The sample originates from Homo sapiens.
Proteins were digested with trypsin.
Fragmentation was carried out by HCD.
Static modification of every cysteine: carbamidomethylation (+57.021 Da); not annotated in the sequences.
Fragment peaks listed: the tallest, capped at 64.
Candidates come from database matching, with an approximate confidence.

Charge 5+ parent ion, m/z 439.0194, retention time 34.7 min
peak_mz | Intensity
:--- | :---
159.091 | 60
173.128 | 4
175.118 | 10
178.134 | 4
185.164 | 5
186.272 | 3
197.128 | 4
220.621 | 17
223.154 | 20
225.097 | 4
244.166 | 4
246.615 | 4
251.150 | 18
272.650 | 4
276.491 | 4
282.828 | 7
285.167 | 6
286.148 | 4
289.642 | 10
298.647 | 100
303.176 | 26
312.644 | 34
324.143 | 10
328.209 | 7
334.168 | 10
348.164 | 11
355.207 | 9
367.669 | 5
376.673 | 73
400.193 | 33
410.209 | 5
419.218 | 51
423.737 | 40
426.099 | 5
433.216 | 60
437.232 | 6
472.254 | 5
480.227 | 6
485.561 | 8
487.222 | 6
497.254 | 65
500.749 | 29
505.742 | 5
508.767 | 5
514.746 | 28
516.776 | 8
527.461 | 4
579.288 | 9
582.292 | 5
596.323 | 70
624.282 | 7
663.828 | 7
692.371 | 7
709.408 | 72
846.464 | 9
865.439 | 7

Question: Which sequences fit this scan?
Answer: GARDSHAGLYMWHLVGHQR
P(correct): 99%

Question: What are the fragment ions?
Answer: {"y1": 175.118, "y2": 303.176, "y3++": 220.621, "y4": 497.254, "y5": 596.323, "y6": 709.408, "y6++": 355.207, "y7": 846.464, "y7++": 423.737, "y7+++": 282.828, "y8++": 516.776, "y9++": 582.292, "y10++": 663.828, "b3": 285.167, "b4": 400.193, "b5": 487.222, "b6": 624.282, "b6++": 312.644, "b7++": 348.164, "b8++": 376.673, "b9++": 433.216, "b10++": 514.746, "y2-NH3": 286.148, "y4-NH3": 480.227, "b8-H2O++": 367.669, "b10-H2O++": 505.742, "internal HL-CO": 223.154, "internal SH": 225.097, "internal HL": 251.150, "internal WH": 324.143, "imm(W)": 159.091}